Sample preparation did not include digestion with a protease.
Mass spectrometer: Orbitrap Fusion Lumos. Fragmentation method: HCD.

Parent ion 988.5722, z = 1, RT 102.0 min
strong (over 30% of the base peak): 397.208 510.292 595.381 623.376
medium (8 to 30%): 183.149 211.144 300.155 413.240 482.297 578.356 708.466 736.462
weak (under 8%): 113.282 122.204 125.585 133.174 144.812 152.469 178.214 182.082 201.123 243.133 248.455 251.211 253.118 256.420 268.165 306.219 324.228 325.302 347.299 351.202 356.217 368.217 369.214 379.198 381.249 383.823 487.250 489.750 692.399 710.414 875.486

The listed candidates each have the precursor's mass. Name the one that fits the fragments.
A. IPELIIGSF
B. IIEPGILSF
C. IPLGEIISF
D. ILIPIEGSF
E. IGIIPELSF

C, peptide IPLGEIISF.

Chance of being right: 99%
Interpreted peaks:
  183.149 a2
  201.123 int IS
  211.144 b2
  243.133 int EI
  253.118 y2
  268.165 int PLG
  300.155 int LGE
  324.228 b3
  356.217 int EII
  381.249 b4
  397.208 int PLGE
  413.240 int LGEI
  482.297 a5
  510.292 b5
  595.381 a6
  623.376 b6
  708.466 a7
  736.462 b7
  875.486 y8